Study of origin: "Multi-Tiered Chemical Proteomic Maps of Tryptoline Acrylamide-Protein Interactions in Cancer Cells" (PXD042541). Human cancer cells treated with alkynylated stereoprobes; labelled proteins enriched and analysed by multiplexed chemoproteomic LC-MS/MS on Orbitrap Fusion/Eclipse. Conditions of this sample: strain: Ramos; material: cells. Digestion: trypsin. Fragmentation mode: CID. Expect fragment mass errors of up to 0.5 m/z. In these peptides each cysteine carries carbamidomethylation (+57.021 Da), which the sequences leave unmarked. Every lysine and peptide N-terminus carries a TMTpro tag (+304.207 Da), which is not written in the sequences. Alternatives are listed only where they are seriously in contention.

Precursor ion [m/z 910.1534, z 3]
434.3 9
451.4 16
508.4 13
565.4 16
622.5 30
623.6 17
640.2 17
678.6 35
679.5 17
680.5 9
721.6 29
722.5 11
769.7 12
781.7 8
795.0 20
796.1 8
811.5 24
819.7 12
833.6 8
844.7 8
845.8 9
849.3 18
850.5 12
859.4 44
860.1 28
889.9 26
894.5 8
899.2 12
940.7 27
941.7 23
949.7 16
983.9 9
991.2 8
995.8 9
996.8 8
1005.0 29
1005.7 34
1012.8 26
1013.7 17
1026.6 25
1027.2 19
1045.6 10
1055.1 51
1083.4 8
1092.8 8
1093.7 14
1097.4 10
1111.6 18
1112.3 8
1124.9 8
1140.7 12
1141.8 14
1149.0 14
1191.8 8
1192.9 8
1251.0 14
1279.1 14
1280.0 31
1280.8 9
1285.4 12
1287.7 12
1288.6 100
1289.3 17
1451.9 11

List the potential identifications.
EMIPFAVVGSDHEYQVNGK 99%

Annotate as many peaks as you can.
434.3 -> b1 | 451.4 -> y1 | 508.4 -> y2 | 565.4 -> b2 | 622.5 -> y3 | 678.6 -> b3 | 679.5 -> b3 13C | 721.6 -> y4 | 722.5 -> y4 13C | 769.7 -> y11++ | 859.4 -> b13++ | 940.7 -> b14++ | 995.8 -> b15-H2O++ or y6-NH3 | 1005.0 -> b15++ | 1012.8 -> y6 | 1013.7 -> y6 13C | 1092.8 -> b7 | 1141.8 -> y7 | 1191.8 -> b8

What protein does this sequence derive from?
Septin-9 (SEPTIN9, Q9UHD8), residues 493 to 511.

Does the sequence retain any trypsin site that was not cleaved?
Count: 0.